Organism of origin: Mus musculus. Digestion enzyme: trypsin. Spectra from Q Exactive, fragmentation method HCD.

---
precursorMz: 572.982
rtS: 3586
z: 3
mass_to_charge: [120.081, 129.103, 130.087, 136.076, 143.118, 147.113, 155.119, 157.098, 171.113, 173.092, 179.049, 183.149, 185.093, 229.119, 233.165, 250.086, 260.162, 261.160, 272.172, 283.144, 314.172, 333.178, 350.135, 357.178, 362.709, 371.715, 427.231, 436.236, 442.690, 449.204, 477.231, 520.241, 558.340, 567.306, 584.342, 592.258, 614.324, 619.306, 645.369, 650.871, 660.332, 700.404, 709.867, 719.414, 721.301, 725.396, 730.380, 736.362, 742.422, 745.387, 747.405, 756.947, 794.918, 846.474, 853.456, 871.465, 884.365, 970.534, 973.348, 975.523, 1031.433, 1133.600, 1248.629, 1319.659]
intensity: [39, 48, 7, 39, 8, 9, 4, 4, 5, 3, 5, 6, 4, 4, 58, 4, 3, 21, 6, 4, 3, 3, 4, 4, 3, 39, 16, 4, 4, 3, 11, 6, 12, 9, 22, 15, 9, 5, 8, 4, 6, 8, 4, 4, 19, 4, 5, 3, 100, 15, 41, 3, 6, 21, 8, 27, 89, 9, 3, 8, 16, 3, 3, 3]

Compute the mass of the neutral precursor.
Applying (m/z − 1.00728) × 3 yields 1715.924 Da.

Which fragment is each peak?
147.113 -> y1 +K, 558.340 -> y5, 645.369 -> y6 +S, 742.422 -> y7 +P, 371.715 -> y7^2+, 871.465 -> y8 +E, 436.236 -> y8^2+, 970.534 -> y9 +V, 1133.600 -> y10 +Y, 567.306 -> y10^2+, 1248.629 -> y11 +D, 1319.659 -> y12 +A, 660.332 -> y12^2+, 709.867 -> y13^2+ +V, 745.387 -> y14^2+ +A, 794.918 -> y15^2+ +V, 584.342 -> b6, 747.405 -> b7 +Y, 846.474 -> b8 +V, 975.523 -> b9 +E, 129.103 -> y1-18, 130.087 -> y1-17, 725.396 -> y7-17, 362.709 -> y7-18^2+, 853.456 -> y8-18, 427.231 -> y8-18^2+, 730.380 -> b7-17, 719.414 -> a7, 143.118 -> VA-28 internal, 157.098 -> PS-28 internal, 171.113 -> VA internal, 185.093 -> PS internal, 229.119 -> VE internal, 350.135 -> ADY internal, 357.178 -> AVAD internal, 449.204 -> VADY internal, 136.076 -> imm(Y)

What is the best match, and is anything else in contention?
1. KVAVADYVEPSPRGTK | 99%
Apparently also in the isolation window: LFYEDGSGEK (2+), giving 261.160 -> b2, 333.178 -> y3, 477.231 -> y5, 592.258 -> y6, 721.301 -> y7, 884.365 -> y8, 1031.433 -> y9